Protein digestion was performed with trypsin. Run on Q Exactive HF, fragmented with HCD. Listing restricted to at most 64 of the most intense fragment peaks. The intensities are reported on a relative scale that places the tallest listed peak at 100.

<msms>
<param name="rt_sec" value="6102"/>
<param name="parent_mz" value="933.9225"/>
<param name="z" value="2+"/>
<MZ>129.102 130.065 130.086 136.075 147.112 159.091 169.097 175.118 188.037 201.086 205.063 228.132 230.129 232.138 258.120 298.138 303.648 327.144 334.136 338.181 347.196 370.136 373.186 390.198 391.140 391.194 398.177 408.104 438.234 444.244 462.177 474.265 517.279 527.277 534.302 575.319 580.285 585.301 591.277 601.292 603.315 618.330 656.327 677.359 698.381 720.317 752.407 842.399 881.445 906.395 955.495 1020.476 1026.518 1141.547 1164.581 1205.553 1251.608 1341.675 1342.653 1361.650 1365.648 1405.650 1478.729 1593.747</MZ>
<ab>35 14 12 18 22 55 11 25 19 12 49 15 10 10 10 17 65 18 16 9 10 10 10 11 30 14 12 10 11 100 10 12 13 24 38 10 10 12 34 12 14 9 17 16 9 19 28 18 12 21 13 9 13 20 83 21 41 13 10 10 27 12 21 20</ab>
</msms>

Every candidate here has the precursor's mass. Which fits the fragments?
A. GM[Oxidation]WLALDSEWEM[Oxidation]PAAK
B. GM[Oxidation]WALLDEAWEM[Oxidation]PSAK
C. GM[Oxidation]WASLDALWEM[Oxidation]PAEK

Select C (GM[Oxidation]WASLDALWEM[Oxidation]PAEK).

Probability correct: 0.99
Fragment ions:
129.102,y1-H2O
130.086,y1-NH3
147.112,y1
159.091,imm(W)
205.063,b2
298.138,int PAE
327.144,b3-CH4SO
347.196,y3
391.140,b3
398.177,b4-CH4SO
444.244,y4
462.177,b4
527.277,y5-CH4SO
591.277,y5
720.317,y6
842.399,y7-CH4SO
906.395,y7
1026.518,y9-CH4SO
1141.547,y10-CH4SO
1205.553,y10
1405.650,y12